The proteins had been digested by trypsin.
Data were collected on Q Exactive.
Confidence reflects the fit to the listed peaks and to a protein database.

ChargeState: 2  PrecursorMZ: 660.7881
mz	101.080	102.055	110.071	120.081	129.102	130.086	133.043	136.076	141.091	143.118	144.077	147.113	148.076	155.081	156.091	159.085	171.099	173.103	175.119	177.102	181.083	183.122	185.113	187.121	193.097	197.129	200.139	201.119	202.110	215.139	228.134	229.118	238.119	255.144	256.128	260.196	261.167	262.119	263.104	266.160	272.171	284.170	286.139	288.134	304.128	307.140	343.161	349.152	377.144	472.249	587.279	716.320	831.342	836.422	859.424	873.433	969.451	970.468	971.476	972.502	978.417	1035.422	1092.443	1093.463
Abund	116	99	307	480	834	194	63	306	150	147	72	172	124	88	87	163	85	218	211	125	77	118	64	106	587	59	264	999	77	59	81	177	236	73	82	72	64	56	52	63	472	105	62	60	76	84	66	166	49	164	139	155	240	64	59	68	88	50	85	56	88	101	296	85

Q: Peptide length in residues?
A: Residues: 12.

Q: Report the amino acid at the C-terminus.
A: Arginine, i.e. R.

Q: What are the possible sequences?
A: DLGGFDEDAEPR (prob. 99%)

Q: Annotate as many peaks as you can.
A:
102.06  E immonium
120.08  F immonium
175.12  y1
201.12  a2
228.13  int. LGG
229.12  b2
255.14  y2-NH3
262.12  int. GGF
272.17  y2
286.14  b3
343.16  b4
377.14  int. GGFD
472.25  y4
587.28  y5
716.32  y6
831.34  y7
978.42  y8
1092.44  y10

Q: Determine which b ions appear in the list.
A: b2, b3 and b4.

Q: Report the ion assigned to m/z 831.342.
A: The m/z 831.342 peak is y7, meaning the last 7 residues (DEDAEPR), charge 1+.

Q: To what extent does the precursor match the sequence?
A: Calc. m/z 660.7888, error -1.0 ppm.